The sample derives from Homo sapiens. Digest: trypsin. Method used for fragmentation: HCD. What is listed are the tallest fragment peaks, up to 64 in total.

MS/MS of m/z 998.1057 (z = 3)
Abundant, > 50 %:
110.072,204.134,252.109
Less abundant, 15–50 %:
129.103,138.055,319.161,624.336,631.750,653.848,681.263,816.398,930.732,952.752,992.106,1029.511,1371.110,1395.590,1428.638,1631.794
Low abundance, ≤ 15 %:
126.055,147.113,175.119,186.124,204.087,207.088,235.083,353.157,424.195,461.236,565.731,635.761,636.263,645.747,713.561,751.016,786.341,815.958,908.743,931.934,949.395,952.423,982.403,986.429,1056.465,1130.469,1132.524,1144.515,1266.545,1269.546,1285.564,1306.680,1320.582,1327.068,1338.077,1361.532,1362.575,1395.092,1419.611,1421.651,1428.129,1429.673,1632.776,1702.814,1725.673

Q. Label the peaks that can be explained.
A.
110.072  imm. H
252.109  b2
204.134  y2
681.263  b12^2+
1631.794  y14
952.752  y25^3+ M+1
992.106  prec-H2O^3+
319.161  y3
1428.638  y25^2+ M+1
129.103  y1-H2O
1371.110  y24^2+
1395.590  b24^2+ M+1
816.398  y14^2+
1029.511  y9
235.083  b2-NH3
204.087  b4-NH3^2+
645.747  b11^2+
353.157  b3
952.423  y25^3+
147.113  y1
1362.575  y24-NH3^2+
1266.545  b21^2+
1428.129  y25^2+
461.236  y5
1361.532  b12
1421.651  y12
565.731  b10^2+
786.341  b14^2+
1320.582  y23^2+
1395.092  b24^2+
1702.814  y15
931.934  y16^2+
424.195  b4
186.124  y2-H2O
1144.515  y19^2+
982.403  b17^2+
1419.611  y25-NH3^2+
1130.469  b10

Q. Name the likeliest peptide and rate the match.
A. HNTAGSHC[Carbamidomethyl]QHC[Carbamidomethyl]APLYNDRPWEAADGK, 0.99